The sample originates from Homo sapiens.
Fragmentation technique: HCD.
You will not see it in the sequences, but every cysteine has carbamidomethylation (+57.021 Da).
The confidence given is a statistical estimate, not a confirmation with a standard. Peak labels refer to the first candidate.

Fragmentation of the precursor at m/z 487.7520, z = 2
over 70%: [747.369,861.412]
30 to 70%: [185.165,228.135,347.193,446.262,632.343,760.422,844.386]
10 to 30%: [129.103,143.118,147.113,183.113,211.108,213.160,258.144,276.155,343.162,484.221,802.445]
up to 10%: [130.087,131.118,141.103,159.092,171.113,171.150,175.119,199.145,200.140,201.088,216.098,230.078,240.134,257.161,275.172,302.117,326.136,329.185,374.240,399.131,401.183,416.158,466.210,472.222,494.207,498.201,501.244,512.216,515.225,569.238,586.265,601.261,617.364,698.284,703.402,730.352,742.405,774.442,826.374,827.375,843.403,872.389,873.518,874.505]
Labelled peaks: 129.103 [y1-H2O] | 130.087 [y1-NH3] | 143.118 [VA-CO internal] | 147.113 [y1] | 159.092 [Imm-W] | 171.113 [VA internal] | 200.140 [a2] | 201.088 [AE internal] | 211.108 [b2-NH3] | 228.135 [b2] | 230.078 [ND internal] | 258.144 [y2-H2O] | 276.155 [y2] | 302.117 [DW internal] | 326.136 [b3-NH3] | 329.185 [y3-H2O] | 343.162 [b3] | 347.193 [y3] | 401.183 [DWV internal] | 416.158 [NDW internal] | 446.262 [y4] | 472.222 [DWVA internal] | 512.216 [b4-NH3] | 515.225 [NDWV internal] | 632.343 [y5] | 747.369 [y6] | 843.403 [y7-H2O] | 844.386 [y7-NH3] | 861.412 [y7]
Ranking:
* INDWVAEK (99%)
Chemical formula: C44H67N11O14
Theoretical neutral mass: 973.4869 Da
Precursor mass error: +2.6 ppm
Intensity explained: 66%
From protein: Serpin B8 (SERPINB8, P50452)
Residues: 132-139